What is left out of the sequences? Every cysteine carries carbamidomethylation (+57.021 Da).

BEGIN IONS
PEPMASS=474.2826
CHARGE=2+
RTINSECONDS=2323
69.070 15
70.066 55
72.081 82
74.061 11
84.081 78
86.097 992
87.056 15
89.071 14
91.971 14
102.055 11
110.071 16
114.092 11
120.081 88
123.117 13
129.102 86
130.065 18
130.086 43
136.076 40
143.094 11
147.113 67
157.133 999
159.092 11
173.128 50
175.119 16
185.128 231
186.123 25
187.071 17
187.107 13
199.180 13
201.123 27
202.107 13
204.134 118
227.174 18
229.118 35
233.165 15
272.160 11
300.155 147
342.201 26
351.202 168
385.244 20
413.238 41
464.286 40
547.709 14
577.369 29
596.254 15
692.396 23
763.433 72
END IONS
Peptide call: AIAEVLFGK (very high)
Calculated monoisotopic mass: 946.5488 Da
Precursor error: +2.0 ppm
Intensity explained: 88%
Cleavages seen: 6 of 8
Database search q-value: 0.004
Protein: Fibronectin type III-like domain-containing protein (Q45158)
Position in protein: 254-262
Labelled peaks: 72.081 Imm-V | 84.081 Imm-K-NH3 | 86.097 Imm-L/I | 102.055 Imm-E | 120.081 Imm-F | 129.102 y1-H2O | 130.086 y1-NH3 | 147.113 y1 | 157.133 a2 | 185.128 b2 | 186.123 y2-H2O | 187.107 y2-NH3 | 201.123 int(EV-CO) | 204.134 y2 | 229.118 int(EV) | 300.155 int(AEV) | 342.201 int(EVL) | 351.202 y3 | 413.238 int(IAEV) | 464.286 y4 | 692.396 y6 | 763.433 y7

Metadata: Enzyme: trypsin. Acquired on Q Exactive with HCD.